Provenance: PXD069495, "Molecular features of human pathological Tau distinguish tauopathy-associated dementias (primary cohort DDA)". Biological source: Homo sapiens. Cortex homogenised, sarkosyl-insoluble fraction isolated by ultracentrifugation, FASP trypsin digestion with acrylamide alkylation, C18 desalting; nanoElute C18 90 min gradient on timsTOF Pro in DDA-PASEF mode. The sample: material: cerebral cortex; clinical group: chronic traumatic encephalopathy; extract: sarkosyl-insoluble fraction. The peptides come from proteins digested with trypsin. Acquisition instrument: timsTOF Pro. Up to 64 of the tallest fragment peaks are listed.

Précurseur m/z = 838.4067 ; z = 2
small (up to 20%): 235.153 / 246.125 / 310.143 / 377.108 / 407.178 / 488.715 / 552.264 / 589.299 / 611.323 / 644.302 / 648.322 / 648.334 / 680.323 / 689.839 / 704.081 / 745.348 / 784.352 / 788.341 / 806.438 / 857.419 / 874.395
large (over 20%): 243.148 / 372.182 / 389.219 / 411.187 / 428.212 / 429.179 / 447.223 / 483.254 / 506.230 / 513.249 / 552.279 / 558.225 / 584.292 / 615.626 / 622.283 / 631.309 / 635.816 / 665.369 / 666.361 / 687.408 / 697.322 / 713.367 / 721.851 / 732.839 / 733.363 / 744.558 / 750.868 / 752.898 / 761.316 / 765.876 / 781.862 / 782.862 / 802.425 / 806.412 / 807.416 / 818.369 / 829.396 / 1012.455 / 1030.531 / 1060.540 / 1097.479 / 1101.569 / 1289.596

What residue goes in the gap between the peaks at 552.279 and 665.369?
The separation is 113.090, consistent with leucine or isoleucine (L/I) at residue mass 113.084.

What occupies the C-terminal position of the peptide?
Lysine, written K.

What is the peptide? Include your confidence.
- LGEQM[+15.9949]ADLHLYNQK [99%]

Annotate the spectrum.
389.219 y3
552.279 y4
665.369 y5
802.425 y6
1030.531 y8
1101.569 y9
781.862 y13++
428.212 b4
761.316 b7
874.395 b8
506.230 b9++
644.302 b11++
372.182 y3-NH3
648.334 y5-NH3
680.323 y11-NH3++
411.187 b4-NH3
558.225 b5-NH3
1060.540 b10-CH4SO
806.412 prec-CH4SO++
829.396 prec-H2O++

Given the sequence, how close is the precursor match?
The calculated m/z comes out at 838.4091, for an error of -2.8 ppm.